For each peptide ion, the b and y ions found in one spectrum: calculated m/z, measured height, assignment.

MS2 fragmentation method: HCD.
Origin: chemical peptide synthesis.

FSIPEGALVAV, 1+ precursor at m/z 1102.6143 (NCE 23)
529.334 0.020 <y6>
574.287 0.020 <b5>
631.309 0.010 <b6>
702.346 0.150 <b7>
755.430 1.000 <y8>
815.430 0.330 <b8>
868.514 0.110 <y9>
914.498 0.660 <b9>
985.535 0.320 <b10>

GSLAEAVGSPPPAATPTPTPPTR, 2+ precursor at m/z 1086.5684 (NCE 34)
175.119 0.050 <y1>
258.145 0.050 <b3>
329.182 0.060 <b4>
458.225 0.022 <b5>
470.272 0.095 <y4>
529.262 0.070 <b6>
603.828 0.018 <y12^2+>
628.330 0.040 <b7>
652.354 0.163 <y13^2+>
668.373 0.031 <y6>
700.880 0.152 <y14^2+>
866.473 0.147 <y8>
967.521 0.057 <y9>
1038.558 0.035 <y10>
1206.648 0.180 <y12>
1303.700 0.216 <y13>
1400.753 1.000 <y14>
1487.785 0.130 <y15>
1544.807 0.431 <y16>
1643.875 0.101 <y17>

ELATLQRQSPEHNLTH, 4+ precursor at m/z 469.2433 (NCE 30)
129.066 0.060 <y2^2+>
156.077 0.500 <y1>
243.134 0.050 <b2>
257.124 0.100 <y2>
311.159 0.180 <y5^2+>
370.208 0.060 <y3>
406.871 0.080 <y10^3+>
424.206 0.150 <y7^2+>
449.557 0.400 <y11^3+>
467.723 0.050 <y8^2+>
484.251 0.110 <y4>
487.252 0.800 <y12^3+>
520.934 0.960 <y13^3+>
544.613 1.000 <y14^3+>
582.308 0.050 <y15^3+>
609.802 0.060 <y10^2+>
621.310 0.110 <y5>
673.832 0.140 <y11^2+>
730.374 0.250 <y12^2+>
780.898 0.060 <y13^2+>
847.406 0.080 <y7>

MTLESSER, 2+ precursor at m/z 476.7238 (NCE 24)
175.119 0.030 <y1>
233.095 0.390 <b2>
346.180 0.020 <b3>
360.680 0.110 <y6^2+>
391.194 0.060 <y3>
411.204 0.040 <y7^2+>
475.222 0.040 <b4>
478.226 0.380 <y4>
607.268 0.540 <y5>
720.352 1.000 <y6>
821.400 0.490 <y7>

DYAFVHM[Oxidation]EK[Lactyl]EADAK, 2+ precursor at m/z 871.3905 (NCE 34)
147.113 0.333 <y1>
218.150 0.539 <y2>
279.098 0.584 <b2>
333.177 0.097 <y3>
350.135 1.000 <b3>
404.214 0.213 <y4>
497.203 0.265 <b4>
596.271 0.142 <b5>
733.330 0.074 <b6>
813.877 0.173 <y13^2+>
862.415 0.110 <y7>
1146.510 0.258 <y9>

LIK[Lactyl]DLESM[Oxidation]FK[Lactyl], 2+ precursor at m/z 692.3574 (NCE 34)
227.175 0.156 <b2>
427.292 0.434 <b3>
479.215 0.317 <y7^2+>
579.273 0.503 <y8^2+>
635.815 0.282 <y9^2+>
842.396 0.038 <y6>
957.423 1.000 <y7>
1157.539 0.424 <y8>
1270.624 0.069 <y9>

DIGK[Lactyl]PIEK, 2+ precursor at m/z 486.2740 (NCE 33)
147.113 0.045 <y1>
229.118 0.125 <b2>
276.155 0.166 <y2>
286.140 0.015 <b3>
372.219 0.010 <y6^2+>
389.239 0.037 <y3>
428.761 0.006 <y7^2+>
486.292 1.000 <y4>
686.408 0.064 <y5>
743.430 0.831 <y6>

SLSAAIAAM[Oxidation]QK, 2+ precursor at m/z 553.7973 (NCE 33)
147.113 0.190 <y1>
201.123 1.000 <b2>
275.171 0.250 <y2>
288.155 0.340 <b3>
339.186 0.040 <y6^2+>
359.193 0.090 <b4>
422.207 0.430 <y3>
430.230 0.170 <b5>
493.244 0.500 <y4>
543.314 0.020 <b6>
564.281 0.940 <y5>
677.365 0.480 <y6>
748.402 0.410 <y7>
819.439 0.160 <y8>
906.471 0.400 <y9>